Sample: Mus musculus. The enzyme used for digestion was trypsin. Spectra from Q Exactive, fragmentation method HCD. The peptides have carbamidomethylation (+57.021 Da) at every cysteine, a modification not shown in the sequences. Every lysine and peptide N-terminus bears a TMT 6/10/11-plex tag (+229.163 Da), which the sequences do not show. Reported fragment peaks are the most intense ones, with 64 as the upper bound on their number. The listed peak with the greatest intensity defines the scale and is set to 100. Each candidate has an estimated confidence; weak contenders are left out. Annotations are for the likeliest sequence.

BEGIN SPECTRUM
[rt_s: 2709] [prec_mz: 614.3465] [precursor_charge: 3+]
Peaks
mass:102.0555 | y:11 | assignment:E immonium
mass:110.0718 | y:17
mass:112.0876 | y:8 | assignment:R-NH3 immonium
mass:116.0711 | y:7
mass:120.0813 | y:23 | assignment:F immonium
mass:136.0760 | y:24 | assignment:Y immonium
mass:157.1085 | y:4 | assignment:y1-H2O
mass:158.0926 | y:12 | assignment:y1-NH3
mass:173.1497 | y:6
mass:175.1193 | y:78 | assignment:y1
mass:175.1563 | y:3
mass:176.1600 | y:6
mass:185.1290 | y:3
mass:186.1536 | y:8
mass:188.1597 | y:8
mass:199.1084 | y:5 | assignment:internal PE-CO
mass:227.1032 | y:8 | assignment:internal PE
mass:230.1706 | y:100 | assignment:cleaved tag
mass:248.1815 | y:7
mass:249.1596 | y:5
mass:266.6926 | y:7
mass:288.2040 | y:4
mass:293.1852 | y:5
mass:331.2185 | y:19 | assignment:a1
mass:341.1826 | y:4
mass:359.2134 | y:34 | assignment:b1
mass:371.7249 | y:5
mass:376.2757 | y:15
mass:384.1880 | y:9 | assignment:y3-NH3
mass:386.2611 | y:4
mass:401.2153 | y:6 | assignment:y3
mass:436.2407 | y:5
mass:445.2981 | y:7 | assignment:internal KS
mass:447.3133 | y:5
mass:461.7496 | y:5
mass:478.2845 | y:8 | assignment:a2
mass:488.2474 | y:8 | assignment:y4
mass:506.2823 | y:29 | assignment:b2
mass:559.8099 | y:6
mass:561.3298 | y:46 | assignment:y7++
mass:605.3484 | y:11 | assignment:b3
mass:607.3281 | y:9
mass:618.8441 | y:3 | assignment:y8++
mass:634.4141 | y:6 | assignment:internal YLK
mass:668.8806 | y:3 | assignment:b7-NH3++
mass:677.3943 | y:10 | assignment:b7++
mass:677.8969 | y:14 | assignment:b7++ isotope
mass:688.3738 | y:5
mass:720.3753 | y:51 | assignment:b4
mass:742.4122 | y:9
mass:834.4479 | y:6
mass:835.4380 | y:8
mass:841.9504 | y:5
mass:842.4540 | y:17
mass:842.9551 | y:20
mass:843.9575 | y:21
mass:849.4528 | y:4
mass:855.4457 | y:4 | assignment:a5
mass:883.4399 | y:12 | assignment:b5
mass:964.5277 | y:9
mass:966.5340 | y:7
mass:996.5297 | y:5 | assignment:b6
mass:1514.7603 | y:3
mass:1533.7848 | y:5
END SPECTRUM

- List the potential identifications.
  {"EFVDYLKSPER": "confident"}

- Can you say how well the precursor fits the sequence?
  Error in ppm: +2.2 (calculated m/z 614.3452).